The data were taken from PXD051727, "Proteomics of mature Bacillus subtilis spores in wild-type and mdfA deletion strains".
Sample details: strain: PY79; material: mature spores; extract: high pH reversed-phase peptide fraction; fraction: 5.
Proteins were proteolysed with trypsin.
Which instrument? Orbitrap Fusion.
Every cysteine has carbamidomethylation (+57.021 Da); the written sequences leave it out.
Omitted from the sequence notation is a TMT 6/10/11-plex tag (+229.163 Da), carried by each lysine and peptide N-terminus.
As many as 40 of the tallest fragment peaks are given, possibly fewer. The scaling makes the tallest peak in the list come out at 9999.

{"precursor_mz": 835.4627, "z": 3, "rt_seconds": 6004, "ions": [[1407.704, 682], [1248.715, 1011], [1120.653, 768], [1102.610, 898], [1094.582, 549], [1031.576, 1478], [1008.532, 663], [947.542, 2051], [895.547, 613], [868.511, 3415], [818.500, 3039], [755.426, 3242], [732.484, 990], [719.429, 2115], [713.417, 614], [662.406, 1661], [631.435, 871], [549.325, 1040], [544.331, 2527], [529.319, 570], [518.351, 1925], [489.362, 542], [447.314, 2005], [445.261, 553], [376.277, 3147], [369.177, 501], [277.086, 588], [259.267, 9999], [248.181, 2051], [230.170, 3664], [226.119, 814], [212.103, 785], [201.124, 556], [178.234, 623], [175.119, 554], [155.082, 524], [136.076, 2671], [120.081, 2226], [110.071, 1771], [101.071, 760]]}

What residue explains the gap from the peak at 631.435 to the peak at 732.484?
The separation is 101.049, consistent with threonine (T) at residue mass 101.048.

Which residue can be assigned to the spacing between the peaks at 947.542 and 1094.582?
The distance between the peaks is 147.040, which fits the residue mass of methionine (M) with oxidation, 147.035.

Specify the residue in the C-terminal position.
The residue is lysine (K).

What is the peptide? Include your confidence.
{"YGVLGVEM[Oxidation]ETTALYTLAAK": 0.99}

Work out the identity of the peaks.
376.277 y1; 447.314 y2; 518.351 y3; 631.435 y4; 732.484 y5; 895.547 y6; 549.325 b3; 662.406 b4; 719.429 b5; 818.500 b6; 947.542 b7; 1094.582 b8; 1407.704 b11-18; 136.076 imm(Y); 230.170 cleaved tag

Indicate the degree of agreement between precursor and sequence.
By calculation the m/z is 835.4623, which means an error of +0.5 ppm.

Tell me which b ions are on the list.
b3, b4, b5, b6, b7 and b8.